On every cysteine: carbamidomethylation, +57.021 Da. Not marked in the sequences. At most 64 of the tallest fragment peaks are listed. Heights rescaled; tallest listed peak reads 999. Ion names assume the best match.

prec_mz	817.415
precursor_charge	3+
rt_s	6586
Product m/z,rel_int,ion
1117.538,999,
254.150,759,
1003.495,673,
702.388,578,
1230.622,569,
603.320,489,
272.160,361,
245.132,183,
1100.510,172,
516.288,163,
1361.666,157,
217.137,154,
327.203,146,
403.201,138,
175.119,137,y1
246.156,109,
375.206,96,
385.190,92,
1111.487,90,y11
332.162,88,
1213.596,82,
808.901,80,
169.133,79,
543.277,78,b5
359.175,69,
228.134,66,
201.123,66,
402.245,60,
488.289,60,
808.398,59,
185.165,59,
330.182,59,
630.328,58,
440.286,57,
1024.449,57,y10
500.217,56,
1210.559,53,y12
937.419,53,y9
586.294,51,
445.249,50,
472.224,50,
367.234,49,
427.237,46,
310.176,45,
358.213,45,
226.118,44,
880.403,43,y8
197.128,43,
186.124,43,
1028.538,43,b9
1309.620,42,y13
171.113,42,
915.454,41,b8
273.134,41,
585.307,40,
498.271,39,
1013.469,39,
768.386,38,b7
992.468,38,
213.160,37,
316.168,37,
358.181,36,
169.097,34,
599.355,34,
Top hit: KEEGVPQFLIVVSSGSSTDDISR [probable, 90%]
Molecular formula: C105H172N28O39
Monoisotopic mass: 2449.2336 Da
Intensity explained: 8%
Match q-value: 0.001
Precursor neutral mass: 2449.223 Da
Residues the ladder does not order: K1-V5, P6-Q7, S16-S22
Apparently also in the isolation window: ASLMLNWDVSNGVAR, charge 2, m/z 816.91; its peaks: y2 (246.156) | b3 (272.160) | y4 (402.245) | b4 (403.201) | y5 (516.288) | y6 (603.320) | b6 (630.328) | y7 (702.388) | y9 (1003.495) | b10 (1117.538) | y11 (1230.622) | y12 (1361.666)

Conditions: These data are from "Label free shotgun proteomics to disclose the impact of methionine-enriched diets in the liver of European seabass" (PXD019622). Origin (species): Dicentrarchus labrax. European seabass juveniles were fed plant-based diets with four dietary methionine levels (0.77%, 1%, 1.36% and 1.66% w/w; 1% is the reference diet) for 85 days in triplicate tanks. Liver proteomes of three fish per tank (nine per diet) were compared by label-free shotgun proteomics to assess the hepatic response to methionine supplementation. Sample conditions: material: liver; time: 85 days of feeding. Peptides were generated by digestion with trypsin. The instrument was Q Exactive.